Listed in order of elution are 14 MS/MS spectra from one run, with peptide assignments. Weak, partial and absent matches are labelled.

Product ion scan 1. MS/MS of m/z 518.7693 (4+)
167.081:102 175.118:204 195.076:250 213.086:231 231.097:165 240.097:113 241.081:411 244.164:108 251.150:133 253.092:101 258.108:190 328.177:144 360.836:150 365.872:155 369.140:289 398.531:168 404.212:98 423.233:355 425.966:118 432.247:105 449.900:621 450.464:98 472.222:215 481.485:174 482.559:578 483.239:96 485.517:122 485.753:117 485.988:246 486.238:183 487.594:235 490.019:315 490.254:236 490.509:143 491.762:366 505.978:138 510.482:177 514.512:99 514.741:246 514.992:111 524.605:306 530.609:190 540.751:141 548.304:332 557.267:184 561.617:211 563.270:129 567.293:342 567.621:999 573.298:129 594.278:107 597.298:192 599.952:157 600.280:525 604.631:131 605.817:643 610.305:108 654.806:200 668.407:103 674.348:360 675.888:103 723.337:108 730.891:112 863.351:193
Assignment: QKHTETVDKGLS(ph)PAQKPK (uncertain)
Labelled peaks:
167.081 102 none
175.118 204 none
195.076 250 none
213.086 231 none
231.097 165 none
240.097 113 none
241.081 411 none
244.164 108 y2
251.150 133 none
253.092 101 none
258.108 190 none
328.177 144 none
360.836 150 none
365.872 155 none
369.140 289 none
398.531 168 none
404.212 98 none
423.233 355 none
425.966 118 none
432.247 105 none
449.900 621 y12(3+)
450.464 98 none
472.222 215 none
481.485 174 none
482.559 578 none
483.239 96 none
485.517 122 none
485.753 117 none
485.988 246 none
486.238 183 none
487.594 235 none
490.019 315 none
490.254 236 none
490.509 143 none
491.762 366 none
505.978 138 none
510.482 177 none
514.512 99 prec-17(4+)
514.741 246 none
514.992 111 none
524.605 306 none
530.609 190 none
540.751 141 none
548.304 332 none
557.267 184 none
561.617 211 none
563.270 129 none
567.293 342 none
567.621 999 none
573.298 129 none
594.278 107 none
597.298 192 none
599.952 157 none
600.280 525 none
604.631 131 none
605.817 643 none
610.305 108 b16(3+)
654.806 200 none
668.407 103 y6
674.348 360 y12(2+)
675.888 103 y13-98(2+)
723.337 108 none
730.891 112 none
863.351 193 none

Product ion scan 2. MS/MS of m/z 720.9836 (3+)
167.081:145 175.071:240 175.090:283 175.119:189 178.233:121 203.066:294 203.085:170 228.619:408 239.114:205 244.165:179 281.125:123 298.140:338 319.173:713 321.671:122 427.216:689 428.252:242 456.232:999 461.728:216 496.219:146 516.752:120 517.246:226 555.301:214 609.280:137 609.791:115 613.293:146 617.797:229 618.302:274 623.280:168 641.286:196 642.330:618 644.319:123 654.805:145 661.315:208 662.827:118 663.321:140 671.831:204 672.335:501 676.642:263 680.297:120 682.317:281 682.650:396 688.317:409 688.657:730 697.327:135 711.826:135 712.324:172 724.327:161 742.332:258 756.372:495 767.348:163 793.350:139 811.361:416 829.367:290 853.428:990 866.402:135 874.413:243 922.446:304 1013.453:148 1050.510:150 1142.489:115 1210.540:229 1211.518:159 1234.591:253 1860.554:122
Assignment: DSLSTHTSPSQS(ph)PNSVHGSR (secure)
PTMs: phosphorylation on S12
Monoisotopic mass: 2159.9233 Da
Order not fixed by the main ion series: D1-S2, L3-H6, P9-S10, Q11-S12, G18-S19
Labelled peaks:
167.081 145 none
175.071 240 a2
175.090 283 none
175.119 189 y1
178.233 121 none
203.066 294 b2
203.085 170 none
228.619 408 y4(2+)
239.114 205 internal TH
244.165 179 none
281.125 123 none
298.140 338 b3-18
319.173 713 y3
321.671 122 y6(2+)
427.216 689 y8(2+)
428.252 242 none
456.232 999 y4
461.728 216 y9-98(2+)
496.219 146 none
516.752 120 none
517.246 226 none
555.301 214 y5
609.280 137 none
609.791 115 none
613.293 146 a6
617.797 229 y12-98(2+)
618.302 274 y12-98(2+) 13C
623.280 168 b6-18
641.286 196 b6
642.330 618 y6
644.319 123 none
654.805 145 none
661.315 208 y13-98(2+)
662.827 118 none
663.321 140 none
671.831 204 none
672.335 501 none
676.642 263 none
680.297 120 none
682.317 281 none
682.650 396 none
688.317 409 prec-98(3+)
688.657 730 prec-98(3+) 13C
697.327 135 none
711.826 135 none
712.324 172 none
724.327 161 b7-18
742.332 258 b7
756.372 495 y7
767.348 163 none
793.350 139 none
811.361 416 b8-18
829.367 290 b8
853.428 990 y8
866.402 135 none
874.413 243 y17-98(2+)
922.446 304 y9-98
1013.453 148 b10
1050.510 150 y10-98
1142.489 115 none
1210.540 229 b12-98
1211.518 159 none
1234.591 253 y12-98
1860.554 122 none

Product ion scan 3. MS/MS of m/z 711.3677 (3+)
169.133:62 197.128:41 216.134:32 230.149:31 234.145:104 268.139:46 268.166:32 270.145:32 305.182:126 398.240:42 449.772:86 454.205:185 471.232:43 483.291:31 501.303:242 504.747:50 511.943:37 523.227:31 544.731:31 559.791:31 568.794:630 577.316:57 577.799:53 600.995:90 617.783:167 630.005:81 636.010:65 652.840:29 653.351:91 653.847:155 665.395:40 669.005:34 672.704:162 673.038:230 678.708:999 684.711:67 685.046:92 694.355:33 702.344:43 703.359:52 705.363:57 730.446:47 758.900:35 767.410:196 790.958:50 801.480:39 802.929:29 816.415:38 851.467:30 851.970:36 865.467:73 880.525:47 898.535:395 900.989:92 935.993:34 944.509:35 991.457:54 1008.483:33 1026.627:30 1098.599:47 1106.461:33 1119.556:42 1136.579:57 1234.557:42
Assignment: (pyro)-QRADS(ph)RESLKPATKPVASK (favoured) / (pyro)-QRADSRES(ph)LKPATKPVASK (outside chance)
Labelled peaks, taking the likeliest candidate:
169.133 62 internal PV-28
197.128 41 internal PV
216.134 32 y2-18
230.149 31 internal TK
234.145 104 y2
268.139 46 b2
268.166 32 internal PVA
270.145 32 internal PAT
305.182 126 y3
398.240 42 internal KPAT
449.772 86 y9(2+)
454.205 185 b4
471.232 43 none
483.291 31 y5-18
501.303 242 y5
504.747 50 b9-98(2+)
511.943 37 none
523.227 31 b5-98
544.731 31 b9-18(2+)
559.791 31 none
568.794 630 b10-98(2+)
577.316 57 none
577.799 53 none
600.995 90 none
617.783 167 b10(2+)
630.005 81 none
636.010 65 none
652.840 29 b12-98(2+)
653.351 91 none
653.847 155 none
665.395 40 none
669.005 34 none
672.704 162 none
673.038 230 none
678.708 999 prec-98(3+)
684.711 67 none
685.046 92 none
694.355 33 none
702.344 43 none
703.359 52 b13-98(2+)
705.363 57 prec-18(3+)
730.446 47 y7
758.900 35 none
767.410 196 b14-98(2+)
790.958 50 y15-98(2+)
801.480 39 y8
802.929 29 none
816.415 38 none
851.467 30 none
851.970 36 none
865.467 73 b16-98(2+)
880.525 47 y9-18
898.535 395 y9
900.989 92 b17-98(2+)
935.993 34 none
944.509 35 b18-98(2+)
991.457 54 none
1008.483 33 b9-98
1026.627 30 y10
1098.599 47 none
1106.461 33 b9
1119.556 42 none
1136.579 57 b10-98
1234.557 42 b10

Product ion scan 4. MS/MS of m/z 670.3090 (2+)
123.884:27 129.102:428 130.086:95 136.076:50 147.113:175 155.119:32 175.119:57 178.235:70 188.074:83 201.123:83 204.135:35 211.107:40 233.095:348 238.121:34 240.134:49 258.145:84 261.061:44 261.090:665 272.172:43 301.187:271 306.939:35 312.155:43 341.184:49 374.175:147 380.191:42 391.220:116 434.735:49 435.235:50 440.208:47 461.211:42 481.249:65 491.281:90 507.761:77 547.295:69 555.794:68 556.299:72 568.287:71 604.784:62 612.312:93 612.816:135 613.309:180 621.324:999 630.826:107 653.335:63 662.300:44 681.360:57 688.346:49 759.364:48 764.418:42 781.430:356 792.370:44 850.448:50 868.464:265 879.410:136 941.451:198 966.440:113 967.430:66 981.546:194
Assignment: MELSPSRAS(ph)PGK (favoured) / MELSPS(ph)RASPGK (outside chance)
Labelled peaks, taking the likeliest candidate:
123.884 27 none
129.102 428 y1-18
130.086 95 y1-17
136.076 50 none
147.113 175 y1
155.119 32 none
175.119 57 none
178.235 70 none
188.074 83 none
201.123 83 internal LS
204.135 35 y2
211.107 40 none
233.095 348 a2
238.121 34 none
240.134 49 none
258.145 84 none
261.061 44 none
261.090 665 b2
272.172 43 none
301.187 271 y3
306.939 35 none
312.155 43 none
341.184 49 none
374.175 147 b3
380.191 42 none
391.220 116 y8-98(2+)
434.735 49 y9-98(2+)
435.235 50 y9-98(2+) 13C
440.208 47 y8(2+)
461.211 42 b4
481.249 65 none
491.281 90 y10-98(2+)
507.761 77 none
547.295 69 none
555.794 68 y11-98(2+)
556.299 72 y11-98(2+) 13C
568.287 71 none
604.784 62 y11(2+)
612.312 93 none
612.816 135 none
613.309 180 none
621.324 999 prec-98(2+)
630.826 107 none
653.335 63 none
662.300 44 none
681.360 57 none
688.346 49 none
759.364 48 none
764.418 42 none
781.430 356 y8-98
792.370 44 none
850.448 50 none
868.464 265 y9-98
879.410 136 y8
941.451 198 b9-98
966.440 113 y9
967.430 66 none
981.546 194 y10-98

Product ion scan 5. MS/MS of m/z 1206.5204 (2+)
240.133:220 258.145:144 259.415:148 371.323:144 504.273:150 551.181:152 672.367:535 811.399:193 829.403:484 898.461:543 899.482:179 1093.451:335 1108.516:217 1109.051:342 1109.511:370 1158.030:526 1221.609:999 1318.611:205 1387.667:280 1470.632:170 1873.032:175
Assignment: TSNSVEKT(ph)PS(ph)PPEPEPAGTAQK (outside chance) / TS(ph)NSVEKTPS(ph)PPEPEPAGTAQK (outside chance) / T(ph)SNSVEKTPS(ph)PPEPEPAGTAQK (outside chance) / TSNS(ph)VEKTPS(ph)PPEPEPAGTAQK (outside chance)
Labelled peaks, taking the likeliest candidate:
240.133 220 none
258.145 144 y2-17
259.415 148 none
371.323 144 none
504.273 150 y5
551.181 152 none
672.367 535 y7
811.399 193 none
829.403 484 b8-98
898.461 543 y9
899.482 179 none
1093.451 335 b10-98
1108.516 217 none
1109.051 342 none
1109.511 370 none
1158.030 526 none
1221.609 999 y12
1318.611 205 none
1387.667 280 y14-98
1470.632 170 none
1873.032 175 none

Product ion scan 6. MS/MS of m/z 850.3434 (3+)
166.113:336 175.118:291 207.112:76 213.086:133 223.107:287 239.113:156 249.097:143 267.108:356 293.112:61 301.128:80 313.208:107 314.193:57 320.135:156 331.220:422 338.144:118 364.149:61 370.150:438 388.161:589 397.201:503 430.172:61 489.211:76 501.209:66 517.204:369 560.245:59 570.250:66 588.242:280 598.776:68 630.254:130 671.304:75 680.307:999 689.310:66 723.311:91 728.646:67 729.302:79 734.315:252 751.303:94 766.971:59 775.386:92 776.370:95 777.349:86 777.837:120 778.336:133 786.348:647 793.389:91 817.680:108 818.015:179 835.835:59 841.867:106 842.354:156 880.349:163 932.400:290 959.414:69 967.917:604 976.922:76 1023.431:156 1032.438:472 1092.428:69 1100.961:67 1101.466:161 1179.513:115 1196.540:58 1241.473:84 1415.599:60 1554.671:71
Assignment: SYHEAYEPDYGGGYS(ph)PSYDRR (secure)
PTMs: phosphorylation on S15
Monoisotopic mass: 2547.9969 Da
Order not fixed by the main ion series: S1-Y2, P8-D9, Y10-S15, P16-D19
Labelled peaks:
166.113 336 y2(2+)
175.118 291 y1
207.112 76 none
213.086 133 internal PD
223.107 287 a2
239.113 156 internal HE-28
249.097 143 internal HE-18
267.108 356 internal HE
293.112 61 internal YE
301.128 80 internal YH
313.208 107 y2-18
314.193 57 y2-17
320.135 156 internal HEA-18
331.220 422 y2
338.144 118 internal HEA
364.149 61 internal EAY
370.150 438 b3-18
388.161 589 b3
397.201 503 y6(2+)
430.172 61 internal YHE
489.211 76 a4
501.209 66 internal YHEA
517.204 369 b4
560.245 59 a5
570.250 66 none
588.242 280 b5
598.776 68 y11-98(2+)
630.254 130 none
671.304 75 none
680.307 999 y12-98(2+)
689.310 66 none
723.311 91 a6
728.646 67 none
729.302 79 y12(2+)
734.315 252 none
751.303 94 b6
766.971 59 y19(3+)
775.386 92 y6-18
776.370 95 y6-17
777.349 86 none
777.837 120 none
778.336 133 none
786.348 647 y14-98(2+)
793.389 91 y6
817.680 108 prec-98(3+)
818.015 179 prec-98(3+) 13C
835.835 59 none
841.867 106 none
842.354 156 none
880.349 163 b7
932.400 290 y16-98(2+)
959.414 69 none
967.917 604 y17-98(2+)
976.922 76 none
1023.431 156 none
1032.438 472 y18-98(2+)
1092.428 69 b9
1100.961 67 y19-98(2+)
1101.466 161 y19-98(2+) 13C
1179.513 115 none
1196.540 58 y11-98
1241.473 84 none
1415.599 60 none
1554.671 71 none

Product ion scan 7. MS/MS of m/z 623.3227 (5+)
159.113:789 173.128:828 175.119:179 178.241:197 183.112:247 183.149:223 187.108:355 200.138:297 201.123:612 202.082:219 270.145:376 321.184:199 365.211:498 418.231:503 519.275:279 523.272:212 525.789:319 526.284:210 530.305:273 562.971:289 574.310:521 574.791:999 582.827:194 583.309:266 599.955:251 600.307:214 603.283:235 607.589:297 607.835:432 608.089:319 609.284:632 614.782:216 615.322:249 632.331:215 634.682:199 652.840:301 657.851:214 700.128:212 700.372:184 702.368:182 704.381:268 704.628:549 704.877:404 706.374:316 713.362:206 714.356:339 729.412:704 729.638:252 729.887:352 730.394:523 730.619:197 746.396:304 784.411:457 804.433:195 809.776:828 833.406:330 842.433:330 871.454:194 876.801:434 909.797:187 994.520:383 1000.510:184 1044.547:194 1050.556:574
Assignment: VTSVSNPTIKPHSVPS(ph)HTLPSHPLTPSSK (favoured) / VTSVSNPTIKPHSVPSHT(ph)LPSHPLTPSSK (outside chance)
Labelled peaks, taking the likeliest candidate:
159.113 789 none
173.128 828 a2
175.119 179 none
178.241 197 none
183.112 247 b2-18
183.149 223 none
187.108 355 none
200.138 297 none
201.123 612 b2
202.082 219 none
270.145 376 b3-18
321.184 199 none
365.211 498 y7(2+)
418.231 503 y4
519.275 279 y5
523.272 212 none
525.789 319 none
526.284 210 none
530.305 273 none
562.971 289 none
574.310 521 none
574.791 999 none
582.827 194 none
583.309 266 internal PLTPSS
599.955 251 none
600.307 214 none
603.283 235 none
607.589 297 none
607.835 432 none
608.089 319 none
609.284 632 none
614.782 216 none
615.322 249 none
632.331 215 none
634.682 199 none
652.840 301 none
657.851 214 none
700.128 212 none
700.372 184 none
702.368 182 none
704.381 268 none
704.628 549 none
704.877 404 none
706.374 316 none
713.362 206 none
714.356 339 none
729.412 704 y7
729.638 252 none
729.887 352 none
730.394 523 none
730.619 197 none
746.396 304 none
784.411 457 y15-98(2+)
804.433 195 none
809.776 828 none
833.406 330 y15(2+)
842.433 330 y23(3+)
871.454 194 none
876.801 434 none
909.797 187 none
994.520 383 y19-98(2+)
1000.510 184 none
1044.547 194 none
1050.556 574 y10

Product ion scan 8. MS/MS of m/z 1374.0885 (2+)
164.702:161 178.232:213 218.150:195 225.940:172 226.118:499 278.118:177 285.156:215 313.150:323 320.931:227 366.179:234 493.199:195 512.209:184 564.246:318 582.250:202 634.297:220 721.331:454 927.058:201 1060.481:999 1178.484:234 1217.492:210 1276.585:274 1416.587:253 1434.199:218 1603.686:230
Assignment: QSPQSASLTFGEGTES(ph)PGGQSC(cam)QQAK (uncertain)
Labelled peaks:
164.702 161 none
178.232 213 none
218.150 195 y2
225.940 172 none
226.118 499 none
278.118 177 none
285.156 215 a3
313.150 323 b3
320.931 227 none
366.179 234 none
493.199 195 none
512.209 184 none
564.246 318 none
582.250 202 b6-17
634.297 220 y5
721.331 454 y6
927.058 201 none
1060.481 999 y10
1178.484 234 none
1217.492 210 none
1276.585 274 none
1416.587 253 none
1434.199 218 none
1603.686 230 none

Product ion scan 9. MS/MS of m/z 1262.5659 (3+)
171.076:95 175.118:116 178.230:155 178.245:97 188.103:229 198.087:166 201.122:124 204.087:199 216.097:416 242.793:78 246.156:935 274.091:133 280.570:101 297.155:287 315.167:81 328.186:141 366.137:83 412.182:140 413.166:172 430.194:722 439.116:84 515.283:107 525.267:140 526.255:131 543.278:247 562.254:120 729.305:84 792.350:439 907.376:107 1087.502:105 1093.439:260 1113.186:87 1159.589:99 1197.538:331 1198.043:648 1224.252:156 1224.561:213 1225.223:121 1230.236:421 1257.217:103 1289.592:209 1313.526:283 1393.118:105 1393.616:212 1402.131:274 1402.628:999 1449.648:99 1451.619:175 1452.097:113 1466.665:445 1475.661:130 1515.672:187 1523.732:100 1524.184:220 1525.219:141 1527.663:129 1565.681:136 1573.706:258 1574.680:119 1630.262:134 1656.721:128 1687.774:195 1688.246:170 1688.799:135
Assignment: NTVDIVDKPENS(ph)PQRNELETLGYGEDTESNDAR (probable)
PTMs: phosphorylation on S12
Monoisotopic mass: 3784.6701 Da
Order not fixed by the main ion series: N1-T2, V6-S12, P13-L18, T20-L21, G22-Y23, G24-E25, T27-E28, S29-D31
Labelled peaks:
171.076 95 none
175.118 116 y1
178.230 155 none
178.245 97 none
188.103 229 a2
198.087 166 b2-18
201.122 124 internal TV
204.087 199 none
216.097 416 b2
242.793 78 none
246.156 935 y2
274.091 133 none
280.570 101 none
297.155 287 b3-18
315.167 81 b3
328.186 141 internal VDI
366.137 83 none
412.182 140 b4-18
413.166 172 b4-17
430.194 722 b4
439.116 84 none
515.283 107 a5
525.267 140 b5-18
526.255 131 b5-17
543.278 247 b5
562.254 120 y5
729.305 84 none
792.350 439 y7
907.376 107 y8
1087.502 105 none
1093.439 260 y10
1113.186 87 none
1159.589 99 none
1197.538 331 y21(2+)
1198.043 648 y21(2+) 13C
1224.252 156 none
1224.561 213 none
1225.223 121 none
1230.236 421 none
1257.217 103 none
1289.592 209 none
1313.526 283 y12
1393.118 105 none
1393.616 212 none
1402.131 274 y25-98(2+)
1402.628 999 none
1449.648 99 none
1451.619 175 none
1452.097 113 none
1466.665 445 none
1475.661 130 none
1515.672 187 none
1523.732 100 none
1524.184 220 none
1525.219 141 none
1527.663 129 y14
1565.681 136 none
1573.706 258 none
1574.680 119 none
1630.262 134 none
1656.721 128 y15
1687.774 195 none
1688.246 170 none
1688.799 135 none

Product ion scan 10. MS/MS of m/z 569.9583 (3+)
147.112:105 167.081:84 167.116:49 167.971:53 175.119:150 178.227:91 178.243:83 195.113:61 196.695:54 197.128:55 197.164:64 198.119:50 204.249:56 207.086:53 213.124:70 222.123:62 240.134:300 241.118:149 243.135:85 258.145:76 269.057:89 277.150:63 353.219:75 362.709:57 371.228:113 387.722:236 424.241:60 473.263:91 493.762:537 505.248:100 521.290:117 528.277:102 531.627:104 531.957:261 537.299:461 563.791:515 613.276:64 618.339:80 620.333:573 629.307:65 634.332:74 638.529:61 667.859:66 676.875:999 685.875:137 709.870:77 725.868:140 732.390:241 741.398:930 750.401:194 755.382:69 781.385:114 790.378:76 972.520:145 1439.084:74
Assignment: KEILAS(ph)PDRLWGSR (secure)
PTMs: phosphorylation on S6
Monoisotopic mass: 1706.8505 Da
Order not fixed by the main ion series: L4-S6, P7-D8, W11-S13
Labelled peaks:
147.112 105 none
167.081 84 none
167.116 49 none
167.971 53 none
175.119 150 y1
178.227 91 none
178.243 83 none
195.113 61 none
196.695 54 none
197.128 55 none
197.164 64 none
198.119 50 none
204.249 56 none
207.086 53 none
213.124 70 none
222.123 62 none
240.134 300 b2-18
241.118 149 b2-17
243.135 85 internal EI
258.145 76 b2
269.057 89 none
277.150 63 none
353.219 75 b3-18
362.709 57 none
371.228 113 b3
387.722 236 y6(2+)
424.241 60 none
473.263 91 none
493.762 537 y8(2+)
505.248 100 y4
521.290 117 none
528.277 102 y9-98(2+)
531.627 104 none
531.957 261 none
537.299 461 prec-98(3+)
563.791 515 y10-98(2+)
613.276 64 none
618.339 80 y5
620.333 573 y11-98(2+)
629.307 65 none
634.332 74 none
638.529 61 none
667.859 66 none
676.875 999 y12-98(2+)
685.875 137 none
709.870 77 none
725.868 140 y12(2+)
732.390 241 none
741.398 930 y13-98(2+)
750.401 194 none
755.382 69 none
781.385 114 y13-18(2+)
790.378 76 y13(2+)
972.520 145 none
1439.084 74 none

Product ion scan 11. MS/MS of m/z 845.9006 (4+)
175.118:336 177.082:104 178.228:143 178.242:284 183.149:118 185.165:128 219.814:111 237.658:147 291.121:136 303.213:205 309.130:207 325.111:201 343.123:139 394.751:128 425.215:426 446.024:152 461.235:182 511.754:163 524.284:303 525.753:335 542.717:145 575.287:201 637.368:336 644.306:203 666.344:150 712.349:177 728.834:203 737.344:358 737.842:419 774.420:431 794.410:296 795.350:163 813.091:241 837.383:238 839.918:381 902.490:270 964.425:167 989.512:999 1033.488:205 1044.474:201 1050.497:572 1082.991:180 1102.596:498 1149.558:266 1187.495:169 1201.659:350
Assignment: GNHVIRDEEVSS(ph)ADISSSSEVISQHLVSYR (uncertain) / GNHVIRDEEVS(ph)SADISSSSEVISQHLVSYR (outside chance) / GNHVIRDEEVSSADIS(ph)SSSEVISQHLVSYR (outside chance) / GNHVIRDEEVSSADISS(ph)SSEVISQHLVSYR (outside chance)
Labelled peaks, taking the likeliest candidate:
175.118 336 y1
177.082 104 none
178.228 143 none
178.242 284 none
183.149 118 none
185.165 128 none
219.814 111 none
237.658 147 none
291.121 136 b3-18
303.213 205 none
309.130 207 b3
325.111 201 none
343.123 139 none
394.751 128 none
425.215 426 y3
446.024 152 none
461.235 182 b8(2+)
511.754 163 none
524.284 303 y4
525.753 335 b9(2+)
542.717 145 none
575.287 201 b10(2+)
637.368 336 y5
644.306 203 none
666.344 150 none
712.349 177 none
728.834 203 none
737.344 358 none
737.842 419 none
774.420 431 y6
794.410 296 none
795.350 163 none
813.091 241 none
837.383 238 none
839.918 381 y15(2+)
902.490 270 y7
964.425 167 none
989.512 999 y8
1033.488 205 none
1044.474 201 none
1050.497 572 b9
1082.991 180 none
1102.596 498 y9
1149.558 266 b10
1187.495 169 none
1201.659 350 y10

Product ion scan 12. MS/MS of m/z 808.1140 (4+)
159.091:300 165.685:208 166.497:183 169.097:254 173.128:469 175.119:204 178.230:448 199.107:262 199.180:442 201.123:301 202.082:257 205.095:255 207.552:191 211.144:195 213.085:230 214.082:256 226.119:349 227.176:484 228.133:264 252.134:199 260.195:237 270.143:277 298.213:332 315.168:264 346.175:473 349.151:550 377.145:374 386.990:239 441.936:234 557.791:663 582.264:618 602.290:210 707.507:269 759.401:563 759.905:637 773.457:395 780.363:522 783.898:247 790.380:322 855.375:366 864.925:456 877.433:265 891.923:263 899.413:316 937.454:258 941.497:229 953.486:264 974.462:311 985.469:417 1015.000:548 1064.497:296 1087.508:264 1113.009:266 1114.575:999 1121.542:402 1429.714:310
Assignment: S(ph)GSYLNSSINSAWSEHSLDPEDIRDELK (outside chance) / SGS(ph)YLNSSINSAWSEHSLDPEDIRDELK (outside chance) / SGSYLNSSINS(ph)AWSEHSLDPEDIRDELK (outside chance) / SGSYLNSS(ph)INSAWSEHSLDPEDIRDELK (outside chance)
Labelled peaks, taking the likeliest candidate:
159.091 300 Imm-W
165.685 208 none
166.497 183 none
169.097 254 none
173.128 469 none
175.119 204 none
178.230 448 none
199.107 262 none
199.180 442 none
201.123 301 none
202.082 257 none
205.095 255 none
207.552 191 none
211.144 195 none
213.085 230 none
214.082 256 b3-98
226.119 349 none
227.176 484 none
228.133 264 none
252.134 199 none
260.195 237 y2
270.143 277 none
298.213 332 none
315.168 264 internal LNS
346.175 473 none
349.151 550 none
377.145 374 b4-98
386.990 239 none
441.936 234 none
557.791 663 y9(2+)
582.264 618 none
602.290 210 none
707.507 269 none
759.401 563 none
759.905 637 none
773.457 395 y6
780.363 522 none
783.898 247 y13(2+)
790.380 322 none
855.375 366 none
864.925 456 none
877.433 265 none
891.923 263 y15(2+)
899.413 316 none
937.454 258 none
941.497 229 none
953.486 264 none
974.462 311 none
985.469 417 none
1015.000 548 none
1064.497 296 none
1087.508 264 none
1113.009 266 none
1114.575 999 y9
1121.542 402 none
1429.714 310 y12

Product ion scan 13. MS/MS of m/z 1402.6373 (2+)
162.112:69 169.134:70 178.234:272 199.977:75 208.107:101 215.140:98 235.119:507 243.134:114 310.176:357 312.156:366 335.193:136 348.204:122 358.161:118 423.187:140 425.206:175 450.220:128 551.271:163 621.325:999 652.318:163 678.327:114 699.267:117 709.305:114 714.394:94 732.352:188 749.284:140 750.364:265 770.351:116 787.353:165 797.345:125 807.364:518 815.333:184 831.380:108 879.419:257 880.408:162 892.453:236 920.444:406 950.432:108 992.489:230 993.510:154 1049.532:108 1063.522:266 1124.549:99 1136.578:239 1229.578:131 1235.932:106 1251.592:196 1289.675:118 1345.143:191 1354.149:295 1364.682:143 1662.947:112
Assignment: EHS(ph)NEHVTESVADLLALEEPVDYK (uncertain) / EHSNEHVTES(ph)VADLLALEEPVDYK (outside chance) / EHSNEHVT(ph)ESVADLLALEEPVDYK (outside chance)
Labelled peaks, taking the likeliest candidate:
162.112 69 none
169.134 70 none
178.234 272 none
199.977 75 none
208.107 101 none
215.140 98 none
235.119 507 none
243.134 114 none
310.176 357 y2
312.156 366 internal PVD
335.193 136 none
348.204 122 none
358.161 118 none
423.187 140 none
425.206 175 y3
450.220 128 none
551.271 163 none
621.325 999 y5
652.318 163 none
678.327 114 none
699.267 117 none
709.305 114 b13-98(2+)
714.394 94 none
732.352 188 y6-18
749.284 140 b13-18(2+)
750.364 265 y6
770.351 116 none
787.353 165 none
797.345 125 none
807.364 518 none
815.333 184 b7-98
831.380 108 none
879.419 257 y7
880.408 162 none
892.453 236 none
920.444 406 none
950.432 108 none
992.489 230 y8
993.510 154 none
1049.532 108 none
1063.522 266 y9
1124.549 99 none
1136.578 239 none
1229.578 131 none
1235.932 106 none
1251.592 196 none
1289.675 118 y11
1345.143 191 none
1354.149 295 none
1364.682 143 none
1662.947 112 none

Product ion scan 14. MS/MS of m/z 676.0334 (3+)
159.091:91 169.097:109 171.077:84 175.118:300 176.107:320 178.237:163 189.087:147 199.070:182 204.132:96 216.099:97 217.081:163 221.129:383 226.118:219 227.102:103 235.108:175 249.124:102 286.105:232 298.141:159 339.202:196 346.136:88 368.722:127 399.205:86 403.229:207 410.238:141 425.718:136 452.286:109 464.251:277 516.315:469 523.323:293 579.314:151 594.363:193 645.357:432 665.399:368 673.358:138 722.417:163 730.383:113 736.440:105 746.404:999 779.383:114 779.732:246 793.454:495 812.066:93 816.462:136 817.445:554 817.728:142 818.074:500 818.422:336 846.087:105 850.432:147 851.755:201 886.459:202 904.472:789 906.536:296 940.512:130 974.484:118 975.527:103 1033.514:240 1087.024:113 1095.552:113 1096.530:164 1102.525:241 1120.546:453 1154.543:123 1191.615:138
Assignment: APGALLAAAGLSESATEIVER (secure)
PTMs: none
Monoisotopic mass: 2025.0742 Da
Order not fixed by the main ion series: A1-P2, A4-L5, V19-E20
Labelled peaks:
159.091 91 none
169.097 109 b2
171.077 84 none
175.118 300 y1
176.107 320 none
178.237 163 none
189.087 147 internal SE-28
199.070 182 internal SE-18
204.132 96 none
216.099 97 none
217.081 163 internal SE
221.129 383 none
226.118 219 b3
227.102 103 none
235.108 175 none
249.124 102 none
286.105 232 none
298.141 159 none
339.202 196 internal PGAL
346.136 88 none
368.722 127 none
399.205 86 none
403.229 207 y3
410.238 141 b5
425.718 136 none
452.286 109 internal PGALL
464.251 277 none
516.315 469 y4
523.323 293 b6
579.314 151 none
594.363 193 b7
645.357 432 y5
665.399 368 b8
673.358 138 none
722.417 163 none
730.383 113 none
736.440 105 b9
746.404 999 y6
779.383 114 none
779.732 246 none
793.454 495 b10
812.066 93 none
816.462 136 none
817.445 554 y7
817.728 142 none
818.074 500 none
818.422 336 none
846.087 105 none
850.432 147 none
851.755 201 none
886.459 202 y8-18
904.472 789 y8
906.536 296 b11
940.512 130 none
974.484 118 none
975.527 103 none
1033.514 240 y9
1087.024 113 none
1095.552 113 none
1096.530 164 none
1102.525 241 y10-18
1120.546 453 y10
1154.543 123 none
1191.615 138 none

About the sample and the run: Organism of origin: Mus musculus. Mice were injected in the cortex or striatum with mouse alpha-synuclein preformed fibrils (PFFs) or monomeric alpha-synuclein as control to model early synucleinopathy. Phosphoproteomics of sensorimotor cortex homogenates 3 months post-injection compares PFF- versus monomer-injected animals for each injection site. Experimental condition: strain: C57; material: sensorimotor cortex homogenate; treatment: alpha-synuclein preformed fibrils; time: 3 months post-injection; extract: phosphopeptide enrichment (PolyMAC). Digest: trypsin. Spectra from Orbitrap Fusion Lumos, fragmentation method HCD.